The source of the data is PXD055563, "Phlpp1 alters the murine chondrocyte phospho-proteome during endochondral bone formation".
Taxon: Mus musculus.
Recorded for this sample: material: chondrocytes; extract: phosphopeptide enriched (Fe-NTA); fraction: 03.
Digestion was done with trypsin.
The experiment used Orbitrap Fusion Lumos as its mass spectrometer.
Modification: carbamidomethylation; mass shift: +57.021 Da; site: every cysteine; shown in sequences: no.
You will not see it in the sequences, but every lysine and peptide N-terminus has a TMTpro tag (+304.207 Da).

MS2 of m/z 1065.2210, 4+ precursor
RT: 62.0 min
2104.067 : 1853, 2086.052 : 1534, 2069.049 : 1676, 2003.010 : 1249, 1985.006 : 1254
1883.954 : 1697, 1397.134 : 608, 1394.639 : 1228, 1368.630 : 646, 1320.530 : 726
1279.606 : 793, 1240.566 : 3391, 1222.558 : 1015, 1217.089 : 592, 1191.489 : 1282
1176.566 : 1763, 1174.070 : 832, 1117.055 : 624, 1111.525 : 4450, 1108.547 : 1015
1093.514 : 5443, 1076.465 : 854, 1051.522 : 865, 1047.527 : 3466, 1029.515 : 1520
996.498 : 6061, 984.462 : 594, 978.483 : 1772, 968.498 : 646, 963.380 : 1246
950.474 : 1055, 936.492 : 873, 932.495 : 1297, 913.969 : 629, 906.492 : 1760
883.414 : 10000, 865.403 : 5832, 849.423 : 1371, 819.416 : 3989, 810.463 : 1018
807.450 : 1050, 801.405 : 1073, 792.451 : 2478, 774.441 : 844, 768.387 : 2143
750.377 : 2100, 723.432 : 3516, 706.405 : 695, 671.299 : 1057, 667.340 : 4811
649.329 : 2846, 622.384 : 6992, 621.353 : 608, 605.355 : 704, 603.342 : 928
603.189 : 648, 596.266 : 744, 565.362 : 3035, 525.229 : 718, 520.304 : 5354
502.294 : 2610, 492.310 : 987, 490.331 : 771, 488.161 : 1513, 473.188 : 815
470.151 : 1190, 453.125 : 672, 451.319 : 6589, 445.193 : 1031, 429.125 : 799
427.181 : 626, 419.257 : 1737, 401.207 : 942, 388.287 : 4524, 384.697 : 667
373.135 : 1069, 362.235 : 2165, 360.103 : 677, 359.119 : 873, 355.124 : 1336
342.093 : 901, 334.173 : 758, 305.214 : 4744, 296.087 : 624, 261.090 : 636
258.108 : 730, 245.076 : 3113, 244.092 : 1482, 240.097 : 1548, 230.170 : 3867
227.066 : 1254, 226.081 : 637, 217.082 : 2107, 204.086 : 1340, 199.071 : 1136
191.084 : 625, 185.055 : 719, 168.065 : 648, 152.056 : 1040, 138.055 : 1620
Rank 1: GGTM(ox)TDLDEQDDESMETTGKDEDENS(ph)TGNK (probable, 95%)
Formula: C148[13C]21H273N38[15N]6O76PS2; Calculated monoisotopic mass: 4256.8556 Da; Error: -0.2 ppm; Backbone bonds with an ion: 15 of 29; Precursor neutral mass: 4256.855 Da
Matched peaks: internal TD-18 = 199.071 | internal TD = 217.082 | internal DE-18 = 227.066 | internal EQ-18 = 240.097 | internal QD = 244.092 | internal DE = 245.076 | internal EQ = 258.108 | internal ME = 261.090 | tag ion = 305.214 | internal DDE-18 = 342.093 | internal DEQ-18 = 355.124 | internal QDD = 359.119 | internal DDE = 360.103 | b1 = 362.235 | internal DEQ = 373.135 | b2 = 419.257 | internal TDLD = 445.193 | y1 = 451.319 | internal DLDE = 473.188 | internal DEQD = 488.161 | internal GK = 490.331 | a3 = 492.310 | b3-18 = 502.294 | b3 = 520.304 | y2 = 565.362 | b4-64 = 603.342 | y3-17 = 605.355 | y3 = 622.384 | b4-18 = 649.329 | b4 = 667.340 | y4-17 = 706.405 | y4 = 723.432 | b5-18 = 750.377 | b5 = 768.387 | y5-98 = 792.451 | b6-64 = 819.416 | b6-18 = 865.403 | b6 = 883.414 | y6-98 = 906.492 | y11-98^2 = 913.969 | b7-64 = 932.495 | a7 = 968.498 | b7-18 = 978.483 | b7 = 996.498 | b8-64 = 1047.527 | b8-18 = 1093.514 | b8 = 1111.525 | b9-64 = 1176.566 | y17-98^2 = 1217.089 | y16^2 = 1222.558 | b9 = 1240.566 | y9-98 = 1279.606 | b10 = 1368.630 | y10-98 = 1394.639 | y12-98 = 1883.954 | y13-98 = 1985.006 | y14-98 = 2086.052